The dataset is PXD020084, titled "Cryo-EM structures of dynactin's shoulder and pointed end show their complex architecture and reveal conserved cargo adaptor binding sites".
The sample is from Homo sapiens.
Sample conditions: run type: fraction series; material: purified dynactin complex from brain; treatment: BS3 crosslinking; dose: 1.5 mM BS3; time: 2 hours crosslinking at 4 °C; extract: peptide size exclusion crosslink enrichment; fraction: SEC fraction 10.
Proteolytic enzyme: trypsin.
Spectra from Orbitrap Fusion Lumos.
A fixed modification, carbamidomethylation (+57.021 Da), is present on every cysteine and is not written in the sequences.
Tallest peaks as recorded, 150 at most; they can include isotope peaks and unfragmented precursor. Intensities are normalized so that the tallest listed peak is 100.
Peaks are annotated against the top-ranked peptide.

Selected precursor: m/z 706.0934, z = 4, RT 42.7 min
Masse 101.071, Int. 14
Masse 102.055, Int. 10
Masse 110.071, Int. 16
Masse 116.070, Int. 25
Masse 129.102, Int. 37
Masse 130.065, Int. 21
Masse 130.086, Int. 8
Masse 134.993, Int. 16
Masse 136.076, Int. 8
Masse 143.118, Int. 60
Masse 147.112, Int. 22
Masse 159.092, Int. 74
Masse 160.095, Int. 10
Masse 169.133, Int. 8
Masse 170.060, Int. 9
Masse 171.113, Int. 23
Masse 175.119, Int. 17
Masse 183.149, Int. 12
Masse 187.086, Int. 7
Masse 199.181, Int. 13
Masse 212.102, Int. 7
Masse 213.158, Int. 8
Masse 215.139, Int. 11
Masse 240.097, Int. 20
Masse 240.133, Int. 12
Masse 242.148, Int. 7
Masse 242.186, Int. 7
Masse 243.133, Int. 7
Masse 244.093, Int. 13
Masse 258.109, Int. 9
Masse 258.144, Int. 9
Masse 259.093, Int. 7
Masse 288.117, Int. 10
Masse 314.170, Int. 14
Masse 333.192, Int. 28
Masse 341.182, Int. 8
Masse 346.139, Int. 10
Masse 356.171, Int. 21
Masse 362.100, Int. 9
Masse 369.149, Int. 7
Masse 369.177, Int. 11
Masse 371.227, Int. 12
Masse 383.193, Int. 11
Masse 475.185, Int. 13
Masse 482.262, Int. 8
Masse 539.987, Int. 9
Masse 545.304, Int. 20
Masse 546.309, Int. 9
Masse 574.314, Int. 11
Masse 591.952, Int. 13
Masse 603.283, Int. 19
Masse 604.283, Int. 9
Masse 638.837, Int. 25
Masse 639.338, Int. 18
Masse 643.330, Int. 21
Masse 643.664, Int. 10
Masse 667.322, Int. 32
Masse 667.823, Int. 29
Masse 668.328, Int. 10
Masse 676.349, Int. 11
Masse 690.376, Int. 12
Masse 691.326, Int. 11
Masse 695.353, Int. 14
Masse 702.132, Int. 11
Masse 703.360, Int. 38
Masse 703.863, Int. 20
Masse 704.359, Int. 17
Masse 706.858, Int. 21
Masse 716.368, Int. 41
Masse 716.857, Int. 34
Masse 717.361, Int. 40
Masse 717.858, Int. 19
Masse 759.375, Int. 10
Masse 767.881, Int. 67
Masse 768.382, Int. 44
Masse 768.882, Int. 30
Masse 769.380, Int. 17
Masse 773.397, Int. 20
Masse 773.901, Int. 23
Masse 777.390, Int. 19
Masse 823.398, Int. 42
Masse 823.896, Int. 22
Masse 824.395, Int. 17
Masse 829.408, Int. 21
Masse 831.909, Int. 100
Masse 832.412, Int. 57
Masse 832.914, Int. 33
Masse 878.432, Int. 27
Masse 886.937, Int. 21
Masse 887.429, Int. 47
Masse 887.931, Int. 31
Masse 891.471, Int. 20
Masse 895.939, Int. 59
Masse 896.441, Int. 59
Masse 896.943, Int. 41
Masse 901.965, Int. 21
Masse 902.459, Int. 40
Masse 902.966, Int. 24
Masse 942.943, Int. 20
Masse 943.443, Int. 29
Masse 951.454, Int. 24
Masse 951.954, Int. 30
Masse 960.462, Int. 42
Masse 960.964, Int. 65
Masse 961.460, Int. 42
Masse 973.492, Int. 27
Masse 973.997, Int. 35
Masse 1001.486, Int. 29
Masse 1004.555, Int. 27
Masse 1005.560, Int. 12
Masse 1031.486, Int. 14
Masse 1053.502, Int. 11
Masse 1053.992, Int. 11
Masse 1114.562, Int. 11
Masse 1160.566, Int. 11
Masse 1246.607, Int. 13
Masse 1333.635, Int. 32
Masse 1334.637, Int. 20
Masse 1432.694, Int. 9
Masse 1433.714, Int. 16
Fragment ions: 175.119: y1, 545.304: y4, 676.349: y5, 777.390: y6, 878.432: y7, 574.314: y9 2+, 638.837: y10 2+, 703.360: y11 2+, 767.881: y12 2+, 831.909: y13 2+, 895.939: y14 2+, 960.462: y15 2+, 1053.502: y16 2+, 242.186: b2, 603.283: b5, 716.368: b6, 1031.486: b8, 759.375: y6-H2O, 823.398: y13-NH3 2+, 886.937: y14-H2O 2+, 887.429: y14-NH3 2+, 951.454: y15-H2O 2+, 362.100: DMD internal, 475.185: DMDL internal, 101.071: Imm-Q, 102.055: Imm-E, 159.092: Imm-W, 160.095: Imm-W isotope, 546.309: y4 isotope, 604.283: b5 isotope, 639.338: y10 2+ isotope, 703.863: y11 2+ isotope, 704.359: y11 2+ 2nd isotope, 768.382: y12 2+ isotope, 768.882: y12 2+ 2nd isotope, 769.380: y12 2+ 3rd isotope, 823.896: y13-NH3 2+ isotope, 824.395: y13-NH3 2+ 2nd isotope, 832.412: y13 2+ isotope, 832.914: y13 2+ 2nd isotope, 887.931: y14-NH3 2+ isotope, 896.441: y14 2+ isotope, 896.943: y14 2+ 2nd isotope, 951.954: y15-H2O 2+ isotope, 960.964: y15 2+ isotope, 961.460: y15 2+ 2nd isotope
Top candidate: IKDMDLWEQQEEERITTMQLER (confidence 99%)
Precursor error: +0.8 ppm
Intensity explained: 51%
Bond coverage: 15 of 21
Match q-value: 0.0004
Species: Homo sapiens
Stretches of unproven order: I1-K2, D3-D5, R14-I15, Q19-E21